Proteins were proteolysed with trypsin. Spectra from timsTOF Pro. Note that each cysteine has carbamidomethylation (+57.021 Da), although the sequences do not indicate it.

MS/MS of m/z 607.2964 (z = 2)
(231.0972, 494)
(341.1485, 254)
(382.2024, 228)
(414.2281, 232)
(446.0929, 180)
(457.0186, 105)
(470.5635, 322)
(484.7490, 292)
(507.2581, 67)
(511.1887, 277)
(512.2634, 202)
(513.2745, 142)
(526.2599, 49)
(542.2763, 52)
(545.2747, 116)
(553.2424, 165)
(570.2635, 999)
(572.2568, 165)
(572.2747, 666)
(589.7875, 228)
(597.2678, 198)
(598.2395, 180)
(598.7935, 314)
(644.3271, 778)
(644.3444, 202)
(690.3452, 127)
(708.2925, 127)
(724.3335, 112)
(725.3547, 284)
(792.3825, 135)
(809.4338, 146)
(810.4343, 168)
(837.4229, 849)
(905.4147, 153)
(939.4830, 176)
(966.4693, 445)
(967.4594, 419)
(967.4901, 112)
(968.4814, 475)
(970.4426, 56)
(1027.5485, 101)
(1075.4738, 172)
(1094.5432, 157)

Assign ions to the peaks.
ion	m/z
y2-NH3	231.10
b4-NH3	553.24
b4	570.26
precursor-NH3^2	598.79
y6	644.33
b6	724.33
a7	809.43
b7	837.42
b8	966.47
b9	1094.54

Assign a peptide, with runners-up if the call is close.
RYSYPGIEQT (99%)

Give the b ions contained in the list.
b4, b6, b7, b8 and b9.

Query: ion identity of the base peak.
m/z 570.2635 corresponds to b4, i.e. the first 4 residues (RYSY), charge 1+.